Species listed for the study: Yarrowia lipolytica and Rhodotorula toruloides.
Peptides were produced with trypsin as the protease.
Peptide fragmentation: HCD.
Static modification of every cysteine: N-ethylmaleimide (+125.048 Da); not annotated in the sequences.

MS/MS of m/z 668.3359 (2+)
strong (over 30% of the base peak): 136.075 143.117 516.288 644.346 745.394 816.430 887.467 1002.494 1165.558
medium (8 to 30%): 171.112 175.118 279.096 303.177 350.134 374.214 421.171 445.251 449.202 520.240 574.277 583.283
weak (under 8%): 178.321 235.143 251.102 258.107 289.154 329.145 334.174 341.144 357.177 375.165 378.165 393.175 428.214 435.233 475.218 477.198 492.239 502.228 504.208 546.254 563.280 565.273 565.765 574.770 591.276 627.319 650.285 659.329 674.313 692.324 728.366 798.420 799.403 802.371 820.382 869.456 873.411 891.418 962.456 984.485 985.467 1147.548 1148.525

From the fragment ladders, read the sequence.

The precursor, m/z 668.3359 with charge state 2+, has neutral mass 1334.657 Da.

y ions: C-terminus first, starting mass water plus a proton (19.018):
y1 175.118: +156.100 = R
y2 303.177: +128.059 = Q
y3 374.214: +71.037 = A
y4 445.251: +71.037 = A
y5 516.288: +71.037 = A
y6 644.346: +128.058 = Q
y7 745.394: +101.048 = T
y8 816.430: +71.036 = A
y9 887.467: +71.037 = A
y10 1002.494: +115.027 = D
y11 1165.558: +163.064 = Y
Subtract the last y ion from the whole peptide (MH+): 170.11 = possibly A + V, or G + L/I (order not shown)

b ions, from the N-terminus, starting at a proton (1.007):
b2 171.112: +170.105 = possibly A + V, or G + L/I (order not shown)
b3 334.174: +163.062 = Y
b4 449.202: +115.028 = D
b5 520.240: +71.038 = A
b6 591.276: +71.036 = A
b7 692.324: +101.048 = T
b8 820.382: +128.058 = Q
b9 891.418: +71.036 = A
b10 962.456: +71.038 = A
Difference between MH+ less water and the last b ion: 355.20 = an open gap

Together the steps give [170.105 Da]YDAATQAAAQR, with each open stretch written as its mass.

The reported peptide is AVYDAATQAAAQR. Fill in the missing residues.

AV weighs 170.106, for the gap of 170.105.
Its calculated mass is 1334.658 Da, and the precursor gives 1334.657.

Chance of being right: 99%
Fragment ions:
136.075  imm Y
143.117  a2
171.112  b2
175.118  y1
251.102  int(YD-CO)
258.107  int(DAA)
279.096  int(YD)
303.177  y2
334.174  b3
350.134  int(YDA)
374.214  y3
378.165  int(VYD)
421.171  int(YDAA)
435.233  y9-H2O²⁺
445.251  y4
449.202  b4
502.228  b5-H2O
516.288  y5
520.240  b5
563.280  a6
574.277  y11-H2O²⁺
574.770  y11-NH3²⁺
583.283  y11²⁺
591.276  b6
627.319  y6-NH3
644.346  y6
659.329  prec-H2O²⁺
674.313  b7-H2O
692.324  b7
728.366  y7-NH3
745.394  y7
798.420  y8-H2O
799.403  y8-NH3
802.371  b8-H2O
816.430  y8
820.382  b8
869.456  y9-H2O
873.411  b9-H2O
887.467  y9
891.418  b9
962.456  b10
984.485  y10-H2O
985.467  y10-NH3
1002.494  y10
1147.548  y11-H2O
1148.525  y11-NH3
1165.558  y11